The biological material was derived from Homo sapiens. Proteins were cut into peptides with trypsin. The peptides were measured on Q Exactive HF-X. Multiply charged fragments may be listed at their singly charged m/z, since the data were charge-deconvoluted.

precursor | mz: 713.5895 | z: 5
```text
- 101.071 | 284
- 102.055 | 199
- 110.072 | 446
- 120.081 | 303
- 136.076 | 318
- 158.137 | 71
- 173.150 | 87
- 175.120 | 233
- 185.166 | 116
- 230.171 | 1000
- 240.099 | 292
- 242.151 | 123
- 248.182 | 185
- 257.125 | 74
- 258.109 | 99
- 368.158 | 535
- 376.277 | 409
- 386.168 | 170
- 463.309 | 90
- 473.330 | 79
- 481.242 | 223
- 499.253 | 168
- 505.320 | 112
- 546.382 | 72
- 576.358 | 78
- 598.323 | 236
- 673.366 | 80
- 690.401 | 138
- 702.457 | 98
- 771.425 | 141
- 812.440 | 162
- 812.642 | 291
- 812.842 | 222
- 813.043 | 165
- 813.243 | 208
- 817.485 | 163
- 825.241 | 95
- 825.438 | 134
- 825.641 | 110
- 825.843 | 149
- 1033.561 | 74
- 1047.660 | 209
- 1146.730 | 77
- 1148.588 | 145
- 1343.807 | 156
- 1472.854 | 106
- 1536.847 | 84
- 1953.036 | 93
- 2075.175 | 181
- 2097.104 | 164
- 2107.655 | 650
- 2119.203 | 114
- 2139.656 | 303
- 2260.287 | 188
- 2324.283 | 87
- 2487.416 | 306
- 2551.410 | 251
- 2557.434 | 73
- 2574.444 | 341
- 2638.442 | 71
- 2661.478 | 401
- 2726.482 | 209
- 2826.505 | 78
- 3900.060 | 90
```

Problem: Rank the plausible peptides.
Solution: {"EQQIVIQSSGGLSK[TMT6plex]DDIENM[Oxidation]VK[TMT6plex]NAEK[TMT6plex]": 0.99}

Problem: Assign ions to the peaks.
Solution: 376.277: y1; 505.320: y2; 576.358: y3; 690.401: y4; 1047.660: y5; 1146.730: y6; 1536.847: y9; 2324.283: y14; 2551.410: y17; 2638.442: y18; 258.109: b2; 386.168: b3; 499.253: b4; 598.323: b5; 1343.807: y8-CH4SO; 1472.854: y9-CH4SO; 2260.287: y14-CH4SO; 2487.416: y17-CH4SO; 2574.444: y18-CH4SO; 2661.478: y19-CH4SO; 240.099: b2-H2O; 368.158: b3-H2O; 481.242: b4-H2O; 102.055: a1; 101.071: imm. Q; 230.171: intact tag

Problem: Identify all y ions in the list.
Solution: y1, y2, y3, y4, y5, y6, y9, y14, y17 and y18.

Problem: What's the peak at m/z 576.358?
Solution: The identity of the m/z 576.358 peak is y3: the last 3 residues (AEK), charge 1+.